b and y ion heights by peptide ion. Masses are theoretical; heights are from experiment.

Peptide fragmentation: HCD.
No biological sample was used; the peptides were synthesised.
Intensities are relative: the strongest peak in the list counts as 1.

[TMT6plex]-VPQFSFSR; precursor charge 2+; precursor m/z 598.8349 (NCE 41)
175.1190 = 0.35 y1
262.1510 = 0.07 y2
329.2386 = 0.69 b1
409.2194 = 0.06 y3
426.2914 = 0.02 b2
434.7192 = 0.01 y7^2+
496.2514 = 0.09 y4
554.3500 = 0.30 b3
643.3198 = 0.14 y5
701.4184 = 0.10 b4
771.3784 = 0.09 y6
788.4504 = 0.11 b5
868.4312 = 1.00 y7
935.5188 = 0.01 b6

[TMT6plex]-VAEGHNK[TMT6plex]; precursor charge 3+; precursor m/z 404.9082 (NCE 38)
314.1924 = 0.12 y3^2+
329.2386 = 0.25 b1
342.7032 = 0.08 y4^2+
362.2030 = 0.12 b5^2+
376.2757 = 0.53 y1
400.2757 = 0.32 b2
419.2245 = 0.07 b6^2+
490.3187 = 1.00 y2
529.3184 = 0.66 b3
586.3398 = 0.99 b4

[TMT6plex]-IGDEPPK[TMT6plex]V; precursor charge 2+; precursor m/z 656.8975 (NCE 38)
335.2285 = 0.02 y4^2+
343.2543 = 0.27 b1
400.2757 = 0.08 b2
475.3441 = 0.08 y2
515.3027 = 1.00 b3
572.3969 = 0.25 y3
598.3580 = 0.13 b7^2+
644.3453 = 0.53 b4
669.4497 = 0.95 y4
741.3980 = 0.06 b5
798.4922 = 0.26 y5
913.5192 = 0.04 y6
970.5406 = 0.19 y7

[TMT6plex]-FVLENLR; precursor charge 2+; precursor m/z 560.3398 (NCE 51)
175.1190 = 0.82 y1
288.2030 = 0.12 y2
377.2386 = 1.00 b1
402.2459 = 0.17 y3
476.3070 = 0.88 b2
531.2885 = 0.05 y4
589.3911 = 0.33 b3
644.3726 = 0.04 y5
718.4337 = 0.17 b4
743.4410 = 0.04 y6
832.4766 = 0.03 b5

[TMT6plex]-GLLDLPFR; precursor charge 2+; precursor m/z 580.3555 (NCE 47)
175.1190 = 0.52 y1
287.1917 = 0.22 b1
322.1874 = 0.04 y2
400.2757 = 0.32 b2
419.2401 = 0.16 y3
513.3598 = 0.16 b3
532.3242 = 0.58 y4
628.3867 = 1.00 b4
647.3511 = 0.03 y5
741.4708 = 0.08 b5
873.5193 = 0.01 y7

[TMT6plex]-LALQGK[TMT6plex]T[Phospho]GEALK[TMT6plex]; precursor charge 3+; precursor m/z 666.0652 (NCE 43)
343.2543 = 0.93 b1
376.2757 = 0.99 y1
414.2914 = 1.00 b2
489.3598 = 0.27 y2
527.3754 = 0.39 b3
535.3604 = 0.11 b6^2+
560.3969 = 0.36 y3
625.8673 = 0.04 b7^2+
655.4340 = 0.26 b4
689.4395 = 0.05 y4
712.4555 = 0.09 b5
746.4610 = 0.25 y5

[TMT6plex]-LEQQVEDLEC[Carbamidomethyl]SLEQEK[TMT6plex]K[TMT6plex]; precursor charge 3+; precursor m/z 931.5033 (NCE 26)
343.2543 = 0.26 b1
367.2704 = 0.39 y2^2+
376.2757 = 0.41 y1
431.7917 = 0.08 y3^2+
472.2969 = 0.30 b2
495.8210 = 0.54 y4^2+
560.3423 = 0.18 y5^2+
600.3555 = 0.11 b3
616.8843 = 0.07 y6^2+
660.4004 = 0.07 y7^2+
728.4140 = 0.18 b4
733.5336 = 0.12 y2
740.4157 = 0.39 y8^2+
804.9370 = 0.16 y9^2+
827.4824 = 0.18 b5
861.4791 = 1.00 y10^2+
918.9925 = 0.34 y11^2+
956.5250 = 0.22 b6
983.5138 = 0.18 y12^2+
1033.0480 = 0.17 y13^2+
1071.5520 = 0.45 b7
1097.0773 = 0.09 y14^2+
1119.6774 = 0.10 y5
1161.1066 = 0.17 y15^2+
1209.1172 = 0.14 b16^2+
1225.6279 = 0.13 y16^2+
1313.6786 = 0.11 b9

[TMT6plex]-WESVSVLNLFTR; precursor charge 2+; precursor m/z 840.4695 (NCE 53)
175.1190 = 1.00 y1
276.1666 = 0.21 y2
416.2495 = 0.58 b1
423.2350 = 0.13 y3
536.3191 = 0.09 y4
545.2921 = 0.76 b2
632.3242 = 0.90 b3
650.3621 = 0.05 y5
731.3926 = 0.40 b4
763.4461 = 0.03 y6
818.4246 = 0.68 b5
917.4930 = 0.09 b6
949.5466 = 0.02 y8
1030.5770 = 0.03 b7

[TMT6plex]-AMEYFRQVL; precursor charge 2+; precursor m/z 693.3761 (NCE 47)
132.1019 = 0.08 y1
231.1703 = 0.11 y2
301.2073 = 0.42 b1
432.2478 = 0.31 b2
514.2653 = 0.06 b6^2+
515.3300 = 0.04 y4
561.2904 = 1.00 b3
662.3984 = 0.03 y5
724.3537 = 0.47 b4
825.4617 = 0.08 y6
871.4221 = 0.12 b5
1085.5448 = 0.03 y8

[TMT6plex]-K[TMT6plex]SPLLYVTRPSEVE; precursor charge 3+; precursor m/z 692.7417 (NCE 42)
148.0604 = 0.17 y1
247.1288 = 0.09 y2
294.2177 = 0.25 b1^2+
337.7337 = 0.63 b2^2+
386.2601 = 0.15 b3^2+
442.8021 = 1.00 b4^2+
499.3441 = 0.91 b5^2+
560.2562 = 0.16 y5
580.8758 = 0.67 b6^2+
587.4281 = 0.18 b1
630.4100 = 0.23 b7^2+
674.4601 = 0.09 b2
680.9338 = 0.06 b8^2+
716.3574 = 0.05 y6
758.9844 = 0.02 b9^2+
817.4050 = 0.16 y7
884.5970 = 0.11 b4
915.5481 = 0.02 b12^2+
916.4734 = 0.21 y8
997.6810 = 0.08 b5
1079.5367 = 0.29 y9
1160.7444 = 0.04 b6
1192.6208 = 0.17 y10
1305.7048 = 0.04 y11
1402.7577 = 0.15 y12
1489.7897 = 0.10 y13

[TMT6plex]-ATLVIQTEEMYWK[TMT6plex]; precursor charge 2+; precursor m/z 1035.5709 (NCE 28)
301.2073 = 0.36 b1
376.2757 = 0.67 y1
402.2550 = 0.23 b2
515.3391 = 0.59 b3
562.3550 = 0.47 y2
614.4075 = 1.00 b4
725.4184 = 0.30 y3
727.4915 = 0.83 b5
855.5501 = 0.40 b6
856.4589 = 0.14 y4
956.5978 = 0.17 b7
985.5015 = 0.27 y5
1114.5441 = 0.22 y6
1215.5917 = 0.22 y7
1343.6503 = 0.31 y8
1345.7235 = 0.11 b10
1456.7344 = 0.29 y9
1555.8027 = 0.14 y10

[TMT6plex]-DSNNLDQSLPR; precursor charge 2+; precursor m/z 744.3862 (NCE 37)
175.1190 = 0.15 y1
272.1717 = 0.31 y2
345.1971 = 0.33 b1
385.2558 = 0.07 y3
432.2292 = 0.09 b2
472.2878 = 0.09 y4
546.2721 = 0.13 b3
600.3464 = 1.00 y5
660.3151 = 0.36 b4
715.3734 = 0.09 y6
773.3991 = 0.22 b5
828.4574 = 0.06 y7
888.4260 = 0.78 b6
942.5003 = 0.07 y8
1016.4846 = 0.14 b7
1056.5432 = 0.07 y9
1103.5166 = 0.22 b8
1143.5753 = 0.33 y10
1216.6007 = 0.07 b9

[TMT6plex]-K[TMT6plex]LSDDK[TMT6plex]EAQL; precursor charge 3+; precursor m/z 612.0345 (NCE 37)
132.1019 = 0.09 y1
260.1605 = 0.07 y2
294.2177 = 0.40 b1^2+
350.7597 = 0.18 b2^2+
394.2757 = 0.15 b3^2+
451.7892 = 0.92 b4^2+
509.3027 = 1.00 b5^2+
587.4281 = 0.17 b1
687.9316 = 0.10 b6^2+
700.5121 = 0.06 b2
752.4529 = 0.23 b7^2+
787.9715 = 0.17 b8^2+
817.4981 = 0.39 y5
902.5712 = 0.14 b4
932.5250 = 0.20 y6
1017.5981 = 0.19 b5
1047.5520 = 0.05 y7
1134.5840 = 0.14 y8
1247.6681 = 0.06 y9